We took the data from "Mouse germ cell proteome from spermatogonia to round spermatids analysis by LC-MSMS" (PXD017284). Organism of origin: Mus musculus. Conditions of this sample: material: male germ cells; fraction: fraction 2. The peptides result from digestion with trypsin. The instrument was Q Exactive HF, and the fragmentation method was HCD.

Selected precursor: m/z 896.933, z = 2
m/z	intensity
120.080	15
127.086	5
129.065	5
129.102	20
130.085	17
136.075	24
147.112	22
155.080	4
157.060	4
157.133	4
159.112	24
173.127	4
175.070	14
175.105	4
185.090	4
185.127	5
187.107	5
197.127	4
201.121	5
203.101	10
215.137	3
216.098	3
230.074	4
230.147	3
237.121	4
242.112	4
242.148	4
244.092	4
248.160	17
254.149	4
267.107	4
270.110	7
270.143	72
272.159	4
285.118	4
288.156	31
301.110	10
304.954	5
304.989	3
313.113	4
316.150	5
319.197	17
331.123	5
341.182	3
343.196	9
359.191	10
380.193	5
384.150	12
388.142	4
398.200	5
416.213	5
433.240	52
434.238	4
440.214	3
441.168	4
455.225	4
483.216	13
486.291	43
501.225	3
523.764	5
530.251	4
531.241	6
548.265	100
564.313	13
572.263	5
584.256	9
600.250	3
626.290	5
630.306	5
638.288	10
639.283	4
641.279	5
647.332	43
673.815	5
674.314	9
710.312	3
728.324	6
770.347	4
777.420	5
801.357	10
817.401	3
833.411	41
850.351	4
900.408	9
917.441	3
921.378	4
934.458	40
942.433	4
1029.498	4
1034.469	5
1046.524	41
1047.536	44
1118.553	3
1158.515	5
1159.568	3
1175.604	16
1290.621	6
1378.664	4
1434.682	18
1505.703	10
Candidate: SSLAGSDGALTWVN[Deamidated]NATK (prob. 0.90); SSLAGSDGALTWVNN[Deamidated]ATK (prob. 0.05)
The peaks do not settle the modification site.
Calculated monoisotopic mass: 1791.8639 Da | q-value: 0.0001 | Residues the ladder does not order: G8-A9
Peak assignments for the leading candidate: y1 (147.112), y2 (248.160), y3 (319.197), y4 (433.240), y5 (548.265), y6 (647.332), y7 (833.411), y8 (934.458), y9 (1047.536), y11 (1175.604), y12 (1290.621), y14 (1434.682), y15 (1505.703), b2 (175.070), b3 (288.156), b4 (359.191), b5 (416.213), y1-H2O (129.102), y1-NH3 (130.085), y2-H2O (230.147), y5-H2O (530.251), y5-NH3 (531.241), y6-NH3 (630.306), y8-NH3 (917.441), b2-H2O (157.060), b3-H2O (270.143), b4-H2O (341.182), b5-H2O (398.200), b9-H2O (728.324), AG internal (129.065), LA-CO internal (157.133), SL-CO internal (173.127), LA internal (185.127), LT-H2O internal (197.127), SL internal (201.121), LT internal (215.137), AGS internal (216.098), N[Deamidated]N internal (230.074), LAG internal (242.148), DGA internal (244.092), SLA-H2O internal (254.149), SLA internal (272.159), N[Deamidated]NA internal (301.110), AGSD internal (331.123), GALT internal (343.196)